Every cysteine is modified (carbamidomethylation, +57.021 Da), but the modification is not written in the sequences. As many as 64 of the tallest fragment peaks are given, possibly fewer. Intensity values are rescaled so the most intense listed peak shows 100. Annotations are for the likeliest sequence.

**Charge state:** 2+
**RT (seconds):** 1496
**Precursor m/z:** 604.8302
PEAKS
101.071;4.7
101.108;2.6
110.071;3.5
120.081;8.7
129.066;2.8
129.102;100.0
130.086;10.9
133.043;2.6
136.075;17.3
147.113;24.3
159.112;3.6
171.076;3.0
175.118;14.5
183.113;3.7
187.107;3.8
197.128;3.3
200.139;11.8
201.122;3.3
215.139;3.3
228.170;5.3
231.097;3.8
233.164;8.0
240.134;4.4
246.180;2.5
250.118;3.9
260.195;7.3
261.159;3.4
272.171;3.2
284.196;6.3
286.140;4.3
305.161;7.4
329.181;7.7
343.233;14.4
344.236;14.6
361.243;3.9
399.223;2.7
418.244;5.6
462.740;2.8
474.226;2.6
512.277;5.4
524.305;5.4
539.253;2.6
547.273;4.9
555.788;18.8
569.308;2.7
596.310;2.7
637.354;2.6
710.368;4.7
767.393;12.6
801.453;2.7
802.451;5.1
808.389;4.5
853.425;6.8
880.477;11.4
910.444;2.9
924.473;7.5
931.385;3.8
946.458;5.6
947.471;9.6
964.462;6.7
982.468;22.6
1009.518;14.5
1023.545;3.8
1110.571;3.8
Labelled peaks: y1 at 147.113, y2 at 260.195, y3 at 361.243, y4 at 524.305, y6 at 710.368, y7 at 767.393, y8 at 880.477, y9 at 1009.518, y10 2+ at 569.308, b2 at 200.139, b3 at 329.181, y1-H2O at 129.102, y1-NH3 at 130.086, y3-H2O at 343.233, b2-NH3 at 183.113, precursor-NH3 2+ at 596.310, imm. K at 101.108, imm. Y at 136.075
Potential peptides:
1) AKELGADYTIK | high
Formula: C54H89N13O18 | Mass error: +0.8 ppm | Matched intensity: 50% | Cleavages seen: 9 of 10 | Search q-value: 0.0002 | Protein match: Sorbitol dehydrogenase (LOC116290256, A0A6P8HKA1) | Measured neutral mass: 1207.646 Da

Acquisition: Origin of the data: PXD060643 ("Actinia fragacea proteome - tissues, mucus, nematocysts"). Species: Actinia fragacea. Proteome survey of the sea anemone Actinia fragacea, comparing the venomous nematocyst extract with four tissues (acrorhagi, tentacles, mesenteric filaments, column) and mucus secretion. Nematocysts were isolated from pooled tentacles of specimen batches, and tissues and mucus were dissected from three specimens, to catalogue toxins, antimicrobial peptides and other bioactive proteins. The sample was digested using trypsin. Measured on Q Exactive HF.